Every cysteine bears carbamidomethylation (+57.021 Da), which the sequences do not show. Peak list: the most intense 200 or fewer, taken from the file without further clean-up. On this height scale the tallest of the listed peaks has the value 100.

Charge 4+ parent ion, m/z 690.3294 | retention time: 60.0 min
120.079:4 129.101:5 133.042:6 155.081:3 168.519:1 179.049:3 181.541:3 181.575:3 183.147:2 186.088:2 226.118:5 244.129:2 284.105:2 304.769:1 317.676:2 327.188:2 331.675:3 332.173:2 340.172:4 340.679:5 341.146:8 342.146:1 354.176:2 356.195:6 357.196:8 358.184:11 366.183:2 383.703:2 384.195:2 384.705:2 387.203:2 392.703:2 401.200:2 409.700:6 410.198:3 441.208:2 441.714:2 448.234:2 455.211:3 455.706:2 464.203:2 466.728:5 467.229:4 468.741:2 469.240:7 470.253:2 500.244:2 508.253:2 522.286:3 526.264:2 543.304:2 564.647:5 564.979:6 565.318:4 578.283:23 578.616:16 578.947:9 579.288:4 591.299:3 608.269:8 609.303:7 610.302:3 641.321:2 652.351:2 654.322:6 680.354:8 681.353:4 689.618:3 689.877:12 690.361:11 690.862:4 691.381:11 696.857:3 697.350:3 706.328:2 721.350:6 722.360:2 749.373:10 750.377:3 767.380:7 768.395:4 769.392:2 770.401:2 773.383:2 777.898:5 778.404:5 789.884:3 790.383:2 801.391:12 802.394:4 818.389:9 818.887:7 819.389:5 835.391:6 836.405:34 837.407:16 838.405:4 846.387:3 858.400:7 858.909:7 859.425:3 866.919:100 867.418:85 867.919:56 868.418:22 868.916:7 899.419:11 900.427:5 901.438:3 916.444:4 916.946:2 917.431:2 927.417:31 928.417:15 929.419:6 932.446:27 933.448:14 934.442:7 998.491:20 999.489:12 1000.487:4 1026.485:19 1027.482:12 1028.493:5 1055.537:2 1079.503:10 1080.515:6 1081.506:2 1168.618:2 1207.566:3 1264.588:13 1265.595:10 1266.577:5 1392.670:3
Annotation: 120.08 [immonium F], 133.04 [immonium C(cam)], 155.08 [internal-PG], 179.05 [y1+], 186.09 [internal-GQ], 226.12 [internal-PGA], 244.13 [internal-DK], 331.68 [b6-H2O++], 332.17 [b6-NH3++], 340.68 [b6++], 341.15 [internal-PGAD], 342.15 [internal-PGAD isotope], 358.18 [b3-NH3+], 384.20 [b7++], 448.23 [y3+], 455.21 [b8-H2O++], 455.71 [b8-NH3++], 464.20 [b8++], 466.73 [y7++], 467.23 [y7++ isotope], 469.24 [internal-PGADK], 522.29 [b4+], 526.26 [internal-PGADKG], 543.30 [internal-LCRL], 578.28 [y15+++], 578.62 [y15+++ isotope], 578.95 [y15+++ 2nd isotope], 591.30 [b5-H2O+], 608.27 [y4+], 609.30 [b5+], 610.30 [b5+ isotope], 641.32 [internal-PNLCR], 680.35 [b6+], 681.35 [b6+ isotope], 696.86 [y11++], 721.35 [y5+], 722.36 [y5+ isotope], 749.37 [b7-H2O+], 750.38 [b7-H2O+ isotope], 767.38 [b7+], 789.88 [y13++], 790.38 [y13++ isotope], 818.39 [y14++], 818.89 [y14++ isotope], 819.39 [y14++ 2nd isotope], 835.39 [y6+], 858.40 [y15-NH3++], 858.91 [y15-NH3++ isotope], 866.92 [y15++], 867.42 [y15++ isotope], 867.92 [y15++ 2nd isotope], 868.42 [y15++ 3rd isotope], 899.42 [a8+], 900.43 [a8+ isotope], 901.44 [a8+ 2nd isotope], 916.44 [y16++], 916.95 [y16++ isotope], 927.42 [b8+], 928.42 [b8+ isotope], 929.42 [b8+ 2nd isotope], 932.45 [y7+], 933.45 [y7+ isotope], 998.49 [a9+], 999.49 [a9+ isotope], 1000.49 [a9+ 2nd isotope], 1026.49 [b9+], 1027.48 [b9+ isotope], 1028.49 [b9+ 2nd isotope], 1079.50 [y8+], 1080.52 [y8+ isotope], 1207.57 [y9+], 1264.59 [y10+], 1265.60 [y10+ isotope], 1392.67 [y11+]
Peptide: ARFFSASCVPGADKGQFPNLCRLC - 99%
Mods: only the fixed ones; Chemical formula: C119H184N36O34S3; Calculated monoisotopic mass: 2757.2938 Da; Backbone bonds with an ion: 18 of 23; Source protein: Lactotransferrin (LTF, P02788); Protein's organism: Homo sapiens; Measured neutral mass: 2757.288 Da; Order taken from the database: A1-F4, A12-D13, R22-L23

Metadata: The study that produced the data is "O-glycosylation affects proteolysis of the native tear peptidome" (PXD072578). The sample was prepared from Homo sapiens. The sample: material: tear fluid; extract: endogenous peptides (10 kDa filtrate). Keep in mind that nobody digested this sample with a protease before measuring it. Spectra were acquired by HCD fragmentation; the instrument was Orbitrap Eclipse.